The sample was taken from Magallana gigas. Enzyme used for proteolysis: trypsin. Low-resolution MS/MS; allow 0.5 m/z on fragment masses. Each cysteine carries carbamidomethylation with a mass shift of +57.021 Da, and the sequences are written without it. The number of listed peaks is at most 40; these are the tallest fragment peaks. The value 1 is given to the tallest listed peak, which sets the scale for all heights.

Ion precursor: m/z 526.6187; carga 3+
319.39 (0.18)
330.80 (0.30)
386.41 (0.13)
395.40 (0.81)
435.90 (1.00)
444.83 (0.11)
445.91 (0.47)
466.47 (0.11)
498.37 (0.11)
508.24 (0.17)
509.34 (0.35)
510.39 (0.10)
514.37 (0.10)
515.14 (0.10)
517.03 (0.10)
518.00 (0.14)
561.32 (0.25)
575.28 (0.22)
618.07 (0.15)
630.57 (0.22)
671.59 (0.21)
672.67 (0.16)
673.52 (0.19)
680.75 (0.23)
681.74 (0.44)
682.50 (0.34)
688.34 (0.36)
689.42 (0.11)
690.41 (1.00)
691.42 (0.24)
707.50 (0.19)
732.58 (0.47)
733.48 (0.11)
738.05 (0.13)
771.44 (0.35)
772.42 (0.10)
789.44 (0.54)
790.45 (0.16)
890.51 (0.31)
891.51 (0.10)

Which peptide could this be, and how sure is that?
FAIQDITVEELTAK
Probability correct: 99%

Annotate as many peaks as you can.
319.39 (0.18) [n/a]
330.80 (0.30) [n/a]
386.41 (0.13) [b_7-H2O^2 or y_7-H2O^2]
395.40 (0.81) [y_7^2 or b_7^2]
435.90 (1.00) [b_8-H2O^2]
444.83 (0.11) [b_8^2]
445.91 (0.47) [y_8^2]
466.47 (0.11) [n/a]
498.37 (0.11) [n/a]
508.24 (0.17) [n/a]
509.34 (0.35) [b_9^2]
510.39 (0.10) [n/a]
514.37 (0.10) [n/a]
515.14 (0.10) [n/a]
517.03 (0.10) [n/a]
518.00 (0.14) [n/a]
561.32 (0.25) [y_5]
575.28 (0.22) [b_5]
618.07 (0.15) [n/a]
630.57 (0.22) [b_11^2]
671.59 (0.21) [n/a]
672.67 (0.16) [n/a]
673.52 (0.19) [n/a]
680.75 (0.23) [b_12^2 or y_12^2]
681.74 (0.44) [n/a]
682.50 (0.34) [n/a]
688.34 (0.36) [b_6]
689.42 (0.11) [b_6 13C]
690.41 (1.00) [y_6]
691.42 (0.24) [y_6 13C]
707.50 (0.19) [n/a]
732.58 (0.47) [n/a]
733.48 (0.11) [n/a]
738.05 (0.13) [n/a]
771.44 (0.35) [n/a]
772.42 (0.10) [n/a]
789.44 (0.54) [y_7 or b_7]
790.45 (0.16) [n/a]
890.51 (0.31) [y_8]
891.51 (0.10) [y_8 13C]

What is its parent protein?
Alpha-actinin, sarcomeric (CGI_10003110, K1RH58), residues 123 to 136.

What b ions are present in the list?
b5, b6, b8, b9 and b11.